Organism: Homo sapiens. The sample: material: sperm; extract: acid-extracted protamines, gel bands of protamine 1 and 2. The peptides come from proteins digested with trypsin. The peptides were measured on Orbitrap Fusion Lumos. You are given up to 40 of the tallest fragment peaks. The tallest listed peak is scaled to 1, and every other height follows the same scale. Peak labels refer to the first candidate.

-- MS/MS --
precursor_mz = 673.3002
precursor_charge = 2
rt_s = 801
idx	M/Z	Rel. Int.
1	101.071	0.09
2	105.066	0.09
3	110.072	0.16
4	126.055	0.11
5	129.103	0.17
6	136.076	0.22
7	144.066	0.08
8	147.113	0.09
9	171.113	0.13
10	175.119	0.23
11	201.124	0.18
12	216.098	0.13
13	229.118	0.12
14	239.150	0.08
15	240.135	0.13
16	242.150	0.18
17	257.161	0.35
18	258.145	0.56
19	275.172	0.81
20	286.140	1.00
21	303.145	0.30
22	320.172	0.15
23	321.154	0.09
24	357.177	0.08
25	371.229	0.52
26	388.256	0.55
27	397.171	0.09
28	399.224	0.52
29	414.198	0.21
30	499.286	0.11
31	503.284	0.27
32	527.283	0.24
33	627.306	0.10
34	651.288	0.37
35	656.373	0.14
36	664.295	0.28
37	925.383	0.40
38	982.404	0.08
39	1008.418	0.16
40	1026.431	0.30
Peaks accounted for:
136.08  Y immonium
175.12  y1
303.15  b2-NH3
320.17  b2
321.15  y2-NH3
664.30  parent-H2O++
925.38  y7
1008.42  b8
1026.43  y8
Rank 1: YRTPNC[Carbamidomethyl]SQ[Deamidated]YR
Estimated probability: 75%
Runners-up: YRTPN[Deamidated]C[Carbamidomethyl]SQYR, probability 10%; none of these, probability 15%
From protein: Serine protease inhibitor Kazal-type 2 (SPINK2, P20155)
Measured neutral mass: 1344.586 Da